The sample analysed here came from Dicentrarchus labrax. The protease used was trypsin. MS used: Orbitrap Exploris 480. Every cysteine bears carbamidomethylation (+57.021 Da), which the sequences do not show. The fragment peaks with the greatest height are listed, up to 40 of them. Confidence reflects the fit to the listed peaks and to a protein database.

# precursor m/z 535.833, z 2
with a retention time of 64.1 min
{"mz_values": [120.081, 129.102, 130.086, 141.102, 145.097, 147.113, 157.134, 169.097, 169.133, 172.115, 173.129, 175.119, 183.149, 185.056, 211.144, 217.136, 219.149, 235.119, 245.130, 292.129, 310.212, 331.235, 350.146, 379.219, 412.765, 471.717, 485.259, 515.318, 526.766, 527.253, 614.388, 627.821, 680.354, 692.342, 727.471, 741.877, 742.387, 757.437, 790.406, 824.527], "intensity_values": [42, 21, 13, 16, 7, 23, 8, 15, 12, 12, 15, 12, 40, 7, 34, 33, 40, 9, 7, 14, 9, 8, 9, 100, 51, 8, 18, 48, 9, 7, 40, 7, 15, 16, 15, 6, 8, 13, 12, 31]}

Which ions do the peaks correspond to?
412.765 is y8^2; 515.318 is y5; 120.081 is imm. F; 219.149 is a2; 614.388 is y6; 824.527 is y8; 147.113 is y1; 129.102 is y1-18; 727.471 is y7; 130.086 is y1-17; 310.212 is internal VPI

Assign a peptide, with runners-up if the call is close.
FVPIVPTGIK
Confidence: 0.99
Close rivals: none

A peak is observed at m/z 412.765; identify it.
For m/z 412.765, the assignment is y8^2: the last 8 residues (PIVPTGIK), charge 2+.

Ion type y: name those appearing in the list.
y1, y5, y6, y7 and y8.

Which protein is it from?
Lumican (A0A8C4ISM2), residues 61 to 70.